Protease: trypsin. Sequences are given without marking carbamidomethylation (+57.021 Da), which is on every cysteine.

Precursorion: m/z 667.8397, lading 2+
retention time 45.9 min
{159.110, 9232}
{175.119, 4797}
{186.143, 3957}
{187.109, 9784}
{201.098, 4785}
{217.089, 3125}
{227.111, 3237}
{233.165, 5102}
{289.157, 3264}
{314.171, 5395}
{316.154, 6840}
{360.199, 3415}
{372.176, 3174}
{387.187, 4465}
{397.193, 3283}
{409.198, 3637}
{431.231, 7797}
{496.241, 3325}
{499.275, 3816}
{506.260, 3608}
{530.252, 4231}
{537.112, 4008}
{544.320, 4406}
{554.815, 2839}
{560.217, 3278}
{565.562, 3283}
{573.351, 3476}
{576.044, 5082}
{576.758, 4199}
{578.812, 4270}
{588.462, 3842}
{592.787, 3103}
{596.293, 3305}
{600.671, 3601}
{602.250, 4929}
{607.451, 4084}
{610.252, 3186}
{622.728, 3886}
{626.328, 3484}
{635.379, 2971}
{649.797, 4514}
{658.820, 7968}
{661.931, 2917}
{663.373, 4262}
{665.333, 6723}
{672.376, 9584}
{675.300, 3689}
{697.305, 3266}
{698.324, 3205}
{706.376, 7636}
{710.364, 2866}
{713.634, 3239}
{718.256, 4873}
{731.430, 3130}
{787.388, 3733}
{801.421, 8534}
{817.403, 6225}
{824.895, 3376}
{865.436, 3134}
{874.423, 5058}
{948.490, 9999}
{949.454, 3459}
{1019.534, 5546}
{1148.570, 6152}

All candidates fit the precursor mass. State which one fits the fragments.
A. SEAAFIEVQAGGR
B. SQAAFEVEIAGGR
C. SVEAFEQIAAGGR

Select C (SVEAFEQIAAGGR). How many b and y ions does each candidate match? 3 for A, 3 for B and 11 for C.

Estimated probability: 99%
Assignments: a(2)+ at 159.110, y(1)+ at 175.119, b(2)+ at 187.109, b(3)+ at 316.154, y(4)+ at 360.199, b(4)+ at 387.187, y(6)+ at 544.320, y(7)+ at 672.376, y(8)+ at 801.421, y(9)+ at 948.490, y(10)+ at 1019.534, y(11)+ at 1148.570